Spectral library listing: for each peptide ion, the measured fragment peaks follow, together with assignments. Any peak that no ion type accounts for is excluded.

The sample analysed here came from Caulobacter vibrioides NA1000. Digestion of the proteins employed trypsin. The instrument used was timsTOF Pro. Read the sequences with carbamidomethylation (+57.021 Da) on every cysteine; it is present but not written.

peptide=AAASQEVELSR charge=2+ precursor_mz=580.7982
m/z 230.114, abundance 5.4, label int(AAS);
m/z 262.155, abundance 8.0, label y2+;
m/z 283.137, abundance 9.4, label b4-H2O+;
m/z 345.139, abundance 10.3, label int(SQE);
m/z 358.174, abundance 5.2, label int(AASQ);
m/z 375.234, abundance 39.8, label y3+;
m/z 429.213, abundance 10.0, label b5+;
m/z 430.733, abundance 9.6, label y7++;
m/z 474.245, abundance 8.0, label y8++;
m/z 500.761, abundance 10.0, label y9-H2O++;
m/z 504.277, abundance 99.4, label y4+;
m/z 536.275, abundance 22.6, label y10-H2O++;
m/z 540.231, abundance 5.4, label b6-H2O+;
m/z 541.224, abundance 5.7, label b6-NH3+;
m/z 545.285, abundance 8.6, label y10++;
m/z 558.254, abundance 16.8, label b6+;
m/z 603.344, abundance 79.6, label y5+;
m/z 657.314, abundance 7.4, label b7+;
m/z 732.390, abundance 100.0, label y6+;
m/z 786.362, abundance 10.5, label b8+;
m/z 842.435, abundance 19.1, label y7-H2O+;
m/z 843.409, abundance 7.4, label y7-NH3+;
m/z 860.446, abundance 69.3, label y7+;
m/z 929.454, abundance 10.3, label y8-H2O+;
m/z 947.479, abundance 100.0, label y8+;
m/z 1018.517, abundance 56.0, label y9+;
m/z 1160.594, abundance 52.5, label parent+
Confidence in the match: 99%